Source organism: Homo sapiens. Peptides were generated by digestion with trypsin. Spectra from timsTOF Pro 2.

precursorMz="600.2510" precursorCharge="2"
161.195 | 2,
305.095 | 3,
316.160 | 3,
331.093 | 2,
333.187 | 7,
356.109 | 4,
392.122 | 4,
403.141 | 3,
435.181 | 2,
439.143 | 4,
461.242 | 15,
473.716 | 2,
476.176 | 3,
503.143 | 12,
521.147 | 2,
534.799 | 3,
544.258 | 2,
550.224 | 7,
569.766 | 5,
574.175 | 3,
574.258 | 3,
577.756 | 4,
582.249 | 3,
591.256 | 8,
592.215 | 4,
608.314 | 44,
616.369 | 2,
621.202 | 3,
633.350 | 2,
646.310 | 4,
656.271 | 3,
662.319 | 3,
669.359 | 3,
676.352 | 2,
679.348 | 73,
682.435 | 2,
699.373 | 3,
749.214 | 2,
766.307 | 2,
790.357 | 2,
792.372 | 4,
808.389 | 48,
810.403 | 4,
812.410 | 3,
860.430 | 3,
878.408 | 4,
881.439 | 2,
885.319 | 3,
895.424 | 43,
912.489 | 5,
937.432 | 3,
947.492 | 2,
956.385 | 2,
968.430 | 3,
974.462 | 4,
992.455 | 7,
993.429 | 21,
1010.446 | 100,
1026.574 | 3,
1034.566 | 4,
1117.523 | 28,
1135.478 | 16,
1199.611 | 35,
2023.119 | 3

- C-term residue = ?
  It is arginine (R).

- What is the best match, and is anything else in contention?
  [+42.0106]-M[+15.9949]DSEAFQSAR
How sure: 99%

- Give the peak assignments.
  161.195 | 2 ?,
305.095 | 3 ?,
316.160 | 3 y3-NH3,
331.093 | 2 ?,
333.187 | 7 y3,
356.109 | 4 ?,
392.122 | 4 ?,
403.141 | 3 int(DSEA),
435.181 | 2 int(SEAF),
439.143 | 4 ?,
461.242 | 15 y4,
473.716 | 2 ?,
476.176 | 3 ?,
503.143 | 12 b4-H2O,
521.147 | 2 b4,
534.799 | 3 ?,
544.258 | 2 ?,
550.224 | 7 ?,
569.766 | 5 ?,
574.175 | 3 b5-H2O,
574.258 | 3 ?,
577.756 | 4 ?,
582.249 | 3 ?,
591.256 | 8 precursor-H2O++,
592.215 | 4 ?,
608.314 | 44 y5,
616.369 | 2 ?,
621.202 | 3 ?,
633.350 | 2 ?,
646.310 | 4 ?,
656.271 | 3 ?,
662.319 | 3 y6-NH3,
669.359 | 3 ?,
676.352 | 2 ?,
679.348 | 73 y6,
682.435 | 2 ?,
699.373 | 3 ?,
749.214 | 2 ?,
766.307 | 2 ?,
790.357 | 2 ?,
792.372 | 4 ?,
808.389 | 48 y7,
810.403 | 4 ?,
812.410 | 3 ?,
860.430 | 3 ?,
878.408 | 4 y8-NH3,
881.439 | 2 ?,
885.319 | 3 ?,
895.424 | 43 y8,
912.489 | 5 ?,
937.432 | 3 ?,
947.492 | 2 ?,
956.385 | 2 ?,
968.430 | 3 ?,
974.462 | 4 ?,
992.455 | 7 y9-H2O,
993.429 | 21 y9-NH3,
1010.446 | 100 y9,
1026.574 | 3 ?,
1034.566 | 4 ?,
1117.523 | 28 ?,
1135.478 | 16 ?,
1199.611 | 35 ?,
2023.119 | 3 ?